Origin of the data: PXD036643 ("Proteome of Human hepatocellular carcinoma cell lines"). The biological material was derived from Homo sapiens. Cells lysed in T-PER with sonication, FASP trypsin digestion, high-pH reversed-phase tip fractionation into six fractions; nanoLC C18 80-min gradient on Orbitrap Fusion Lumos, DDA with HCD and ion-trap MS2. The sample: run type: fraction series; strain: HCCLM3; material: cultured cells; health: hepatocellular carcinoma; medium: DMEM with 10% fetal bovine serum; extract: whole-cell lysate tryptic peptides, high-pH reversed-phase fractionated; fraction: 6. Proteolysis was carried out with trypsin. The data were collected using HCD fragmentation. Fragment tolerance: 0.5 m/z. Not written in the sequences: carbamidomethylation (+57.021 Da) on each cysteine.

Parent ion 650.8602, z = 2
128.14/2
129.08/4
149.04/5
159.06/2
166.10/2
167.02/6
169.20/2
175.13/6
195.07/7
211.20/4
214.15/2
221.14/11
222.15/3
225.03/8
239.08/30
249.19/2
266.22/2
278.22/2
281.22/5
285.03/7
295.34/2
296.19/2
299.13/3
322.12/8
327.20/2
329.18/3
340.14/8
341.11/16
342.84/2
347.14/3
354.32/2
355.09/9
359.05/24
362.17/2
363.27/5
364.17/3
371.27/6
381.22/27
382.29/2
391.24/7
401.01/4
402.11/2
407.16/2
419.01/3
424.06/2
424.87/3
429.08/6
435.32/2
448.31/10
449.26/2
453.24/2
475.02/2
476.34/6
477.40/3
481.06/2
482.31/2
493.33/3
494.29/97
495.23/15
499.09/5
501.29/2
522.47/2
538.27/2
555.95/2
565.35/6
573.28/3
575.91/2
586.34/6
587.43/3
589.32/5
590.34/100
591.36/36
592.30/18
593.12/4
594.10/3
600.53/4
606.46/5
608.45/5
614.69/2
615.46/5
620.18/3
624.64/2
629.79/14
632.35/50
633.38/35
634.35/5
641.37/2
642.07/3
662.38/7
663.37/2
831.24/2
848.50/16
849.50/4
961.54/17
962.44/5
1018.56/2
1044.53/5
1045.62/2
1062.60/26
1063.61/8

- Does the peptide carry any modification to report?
  Negative.

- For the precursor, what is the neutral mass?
  Neutral mass: 1299.706 Da; formula: (m/z − 1.00728) × 2.

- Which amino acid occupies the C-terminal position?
  It is arginine (R).

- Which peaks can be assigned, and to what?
  b2 (239.08), y8 (1062.60), y7 (961.54), y6 (848.50), b2-H2O (221.14), y8 M+1 (1063.61), b3 (340.14), b3-H2O (322.12), y5 (662.38), y3 (371.27), y1 (175.13), y7 M+1 (962.44), y8-H2O (1044.53), y6 M+1 (849.50), y4-NH3 (482.31), y5 M+1 (663.37), immonium W (159.06), b4 (453.24)

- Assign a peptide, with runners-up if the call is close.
  THTIWYKPVR, probability 0.99

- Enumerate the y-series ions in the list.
  y1, y3, y5, y6, y7 and y8.

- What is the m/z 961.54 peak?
  What appears at m/z 961.54 is y7, namely the last 7 residues (IWYKPVR), charge 1+.

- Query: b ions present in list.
  b2, b3 and b4.

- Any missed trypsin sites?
  The peptide contains none.